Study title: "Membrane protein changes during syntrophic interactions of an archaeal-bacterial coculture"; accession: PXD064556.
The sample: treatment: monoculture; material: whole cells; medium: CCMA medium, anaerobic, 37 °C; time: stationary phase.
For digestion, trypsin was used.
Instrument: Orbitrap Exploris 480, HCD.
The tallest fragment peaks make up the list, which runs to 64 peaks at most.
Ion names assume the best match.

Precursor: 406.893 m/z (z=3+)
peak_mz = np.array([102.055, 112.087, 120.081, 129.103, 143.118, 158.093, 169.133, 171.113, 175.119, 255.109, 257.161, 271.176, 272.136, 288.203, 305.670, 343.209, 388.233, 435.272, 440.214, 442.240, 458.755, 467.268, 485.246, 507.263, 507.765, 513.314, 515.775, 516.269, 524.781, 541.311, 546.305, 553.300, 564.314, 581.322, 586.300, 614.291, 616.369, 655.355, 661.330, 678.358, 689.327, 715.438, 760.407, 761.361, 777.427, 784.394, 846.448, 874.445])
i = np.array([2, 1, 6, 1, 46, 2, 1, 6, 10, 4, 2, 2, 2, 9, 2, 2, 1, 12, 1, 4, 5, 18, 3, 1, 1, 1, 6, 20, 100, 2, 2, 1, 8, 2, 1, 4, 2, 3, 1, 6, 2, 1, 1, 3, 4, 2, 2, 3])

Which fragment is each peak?
102.055 imm E
112.087 imm R-NH3
120.081 imm F
143.118 a2
158.093 y1-NH3
171.113 b2
175.119 y1
271.176 y2-NH3
272.136 int DR
288.203 y2
435.272 y3
442.240 b4
458.755 y7-NH3²⁺
467.268 y7²⁺
485.246 int DRVN
513.314 a5
515.775 y8-H2O²⁺
516.269 y8-NH3²⁺
524.781 y8²⁺
541.311 b5
546.305 y4-H2O
564.314 y4
581.322 y9²⁺
655.355 b6
661.330 y5-NH3
678.358 y5
760.407 y6-NH3
777.427 y6
784.394 b7

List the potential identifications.
GLDRVNEFLR (prob. 99%)

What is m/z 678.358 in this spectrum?
The peak at m/z 678.358 is y5: the last 5 residues (NEFLR), charge 1+.

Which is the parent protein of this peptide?
Type-2 serine--tRNA ligase (serS, O30520, Methanococcus maripaludis), residues 352 to 361.

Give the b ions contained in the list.
b2, b4, b5, b6 and b7.